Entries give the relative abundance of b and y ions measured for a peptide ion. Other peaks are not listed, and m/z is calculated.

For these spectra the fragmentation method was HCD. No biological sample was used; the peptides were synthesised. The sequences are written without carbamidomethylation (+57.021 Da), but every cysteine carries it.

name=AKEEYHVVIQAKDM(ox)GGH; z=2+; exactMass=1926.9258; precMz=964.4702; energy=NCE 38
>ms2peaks
156.077=100% y(1)
200.139=28% b(2)
213.098=28% y(2)
270.120=37% y(3)
329.182=19% b(3)
417.155=23% y(4)
458.225=15% b(4)
532.182=17% y(5)
621.288=11% b(5)
660.277=11% y(6)
731.314=14% y(7)
758.347=54% b(6)
857.415=54% b(7)
858.425=11% b(15)^2
859.373=4% y(8)
956.484=25% b(8)
972.457=8% y(9)
1069.568=13% b(9)
1071.525=10% y(10)
1170.594=5% y(11)
1197.626=6% b(10)
1268.663=5% b(11)
1307.652=3% y(12)
1511.785=2% b(13)
END

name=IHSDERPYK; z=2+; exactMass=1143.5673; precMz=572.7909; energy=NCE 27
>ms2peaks
251.150=68% b(2)
453.209=14% b(4)
499.738=11% b(8)^2
516.249=68% y(8)^2
582.252=9% b(5)
692.373=17% y(5)
894.432=100% y(7)
END

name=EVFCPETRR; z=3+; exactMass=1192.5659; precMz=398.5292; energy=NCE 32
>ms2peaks
175.119=24% y(1)
216.638=16% y(3)^2
229.118=2% b(2)
281.159=2% y(4)^2
329.685=100% y(5)^2
331.220=1% y(2)
409.701=66% y(6)^2
432.268=6% y(3)
483.235=57% y(7)^2
532.769=3% y(8)^2
561.310=4% y(4)
658.363=15% y(5)
818.394=1% y(6)
END

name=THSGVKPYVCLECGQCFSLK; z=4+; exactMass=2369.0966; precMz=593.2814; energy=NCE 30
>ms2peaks
147.113=38% y(1)
239.114=34% b(2)
260.197=16% y(2)
326.146=6% b(3)
347.229=19% y(3)
482.236=17% b(5)
485.261=20% b(9)^2
494.297=16% y(4)
500.223=5% y(8)^2
565.277=100% b(10)^2
621.819=25% b(11)^2
654.328=47% y(5)
686.340=25% b(12)^2
782.387=18% y(6)
839.408=34% y(7)
999.439=29% y(8)
END

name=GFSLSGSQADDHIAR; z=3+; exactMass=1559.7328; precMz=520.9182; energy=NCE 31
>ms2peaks
175.119=12% y(1)
205.097=23% b(2)
246.156=12% y(2)
292.129=22% b(3)
306.167=3% y(5)^2
359.240=3% y(3)
399.199=4% y(7)^2
463.228=7% y(8)^2
496.299=14% y(4)
506.744=15% y(9)^2
535.255=32% y(10)^2
578.771=100% y(11)^2
611.326=9% y(5)
635.313=20% y(12)^2
678.829=37% y(13)^2
726.353=15% y(6)
797.390=23% y(7)
925.449=8% y(8)
1012.481=3% y(9)
1069.502=3% y(10)
1156.534=6% y(11)
END

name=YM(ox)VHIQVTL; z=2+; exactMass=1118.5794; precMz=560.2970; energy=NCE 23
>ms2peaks
132.102=25% y(1)
233.150=88% y(2)
311.106=5% b(2)
332.218=7% y(3)
394.692=22% b(6)^2
410.174=2% b(3)
444.226=34% b(7)^2
460.277=2% y(4)
494.750=93% b(8)^2
547.233=5% b(4)
573.361=1% y(5)
660.317=10% b(5)
710.420=2% y(6)
788.376=37% b(6)
809.488=5% y(7)
887.444=100% b(7)
956.523=1% y(8)
988.492=26% b(8)
END

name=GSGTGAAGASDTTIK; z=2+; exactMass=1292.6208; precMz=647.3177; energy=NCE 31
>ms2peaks
145.061=4% b(2)
147.113=16% y(1)
202.082=4% b(3)
260.197=5% y(2)
303.130=12% b(4)
361.245=8% y(3)
431.188=6% b(6)
462.292=12% y(4)
546.780=4% y(12)^2
664.351=21% y(6)
735.388=18% y(7)
792.410=100% y(8)
863.447=93% y(9)
934.484=27% y(10)
991.505=49% y(11)
1092.553=6% y(12)
END

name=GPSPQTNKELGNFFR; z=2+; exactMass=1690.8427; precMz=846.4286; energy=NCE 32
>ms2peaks
155.081=9% b(2)
175.119=7% y(1)
242.114=8% b(3)
322.187=2% y(2)
339.166=1% b(4)
467.225=4% b(5)
469.256=4% y(3)
568.273=2% b(6)
583.299=3% y(4)
613.320=4% y(10)^2
640.320=14% y(5)
677.349=5% y(11)^2
682.315=2% b(7)
725.875=100% y(12)^2
753.404=18% y(6)
769.392=10% y(13)^2
817.918=7% y(14)^2
882.447=21% y(7)
939.453=5% b(9)
1010.542=14% y(8)
1052.537=2% b(10)
1124.585=18% y(9)
1225.632=26% y(10)
1353.691=8% y(11)
1450.744=13% y(12)
1537.776=12% y(13)
END

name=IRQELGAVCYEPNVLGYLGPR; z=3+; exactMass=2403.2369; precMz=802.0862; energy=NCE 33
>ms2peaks
175.119=2% y(1)
270.192=2% b(2)
272.172=4% y(2)
329.193=12% y(3)
349.203=1% b(6)^2
384.722=4% b(7)^2
398.251=1% b(3)
434.256=3% b(8)^2
442.277=7% y(4)
514.271=2% b(9)^2
527.294=8% b(4)
543.309=9% y(10)^2
595.803=1% b(10)^2
605.341=7% y(5)
640.378=8% b(5)
662.362=53% y(6)
697.399=10% b(6)
708.851=1% b(12)^2
768.436=38% b(7)
775.446=46% y(7)
815.406=1% b(14)^2
867.505=39% b(8)
874.515=17% y(8)
988.557=14% y(9)
1027.535=19% b(9)
1085.610=100% y(10)
1190.599=7% b(10)
1214.653=9% y(11)
1319.641=26% b(11)
1377.716=6% y(12)
1530.737=1% b(13)
1537.747=3% y(13)
END

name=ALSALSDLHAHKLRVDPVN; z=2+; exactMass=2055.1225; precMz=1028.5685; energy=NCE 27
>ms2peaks
272.160=2% b(3)
329.182=16% y(3)
343.198=4% b(4)
444.209=2% y(4)
456.282=4% b(5)
643.360=3% y(11)^2
658.341=9% b(7)
699.378=3% y(6)
699.902=8% y(12)^2
757.415=6% y(13)^2
757.434=6% b(14)^2
771.425=3% b(8)
800.931=4% y(14)^2
806.968=3% b(15)^2
812.462=5% y(7)
857.473=4% y(15)^2
864.481=100% b(16)^2
892.992=3% y(16)^2
908.484=10% b(9)
913.008=5% b(17)^2
936.508=8% y(17)^2
940.557=8% y(8)
962.542=29% b(18)^2
979.521=16% b(10)
1077.616=13% y(9)
1116.580=7% b(11)
1148.653=9% y(10)
1244.675=5% b(12)
1285.712=7% y(11)
1398.796=3% y(12)
1600.855=3% y(14)
1727.955=7% b(16)
END

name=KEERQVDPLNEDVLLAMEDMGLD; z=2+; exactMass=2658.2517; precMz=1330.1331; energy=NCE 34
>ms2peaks
247.129=6% y(2)
304.150=5% y(3)
435.191=6% y(4)
543.289=6% b(4)
669.836=3% b(11)^2
671.347=7% b(5)
679.260=3% y(6)
727.350=30% b(12)^2
770.416=9% b(6)
776.884=20% b(13)^2
833.426=10% b(14)^2
885.442=100% b(7)
889.968=4% b(15)^2
925.486=5% b(16)^2
1095.579=5% b(9)
END

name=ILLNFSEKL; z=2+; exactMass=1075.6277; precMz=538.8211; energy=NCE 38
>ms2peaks
132.102=37% y(1)
227.175=100% b(2)
260.197=90% y(2)
389.239=17% y(3)
476.271=43% y(4)
623.340=57% y(5)
737.383=59% y(6)
850.467=78% y(7)
945.540=7% b(8)
963.551=28% y(8)
END

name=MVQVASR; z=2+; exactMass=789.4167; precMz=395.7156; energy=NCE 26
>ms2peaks
175.119=4% y(1)
231.116=17% b(2)
262.151=6% y(2)
280.661=3% y(5)^2
330.195=3% y(6)^2
333.188=22% y(3)
359.175=8% b(3)
432.257=35% y(4)
458.243=1% b(4)
560.315=100% y(5)
659.383=19% y(6)
END

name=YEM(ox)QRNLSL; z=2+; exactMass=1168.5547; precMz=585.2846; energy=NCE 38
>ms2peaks
132.102=76% y(1)
219.134=100% y(2)
293.113=83% b(2)
362.658=14% b(5)^2
419.679=36% b(6)^2
440.149=15% b(3)
476.221=6% b(7)^2
602.362=40% y(5)
724.308=27% b(5)
730.421=64% y(6)
838.351=90% b(6)
877.456=50% y(7)
951.435=10% b(7)
1006.499=19% y(8)
1038.467=4% b(8)
END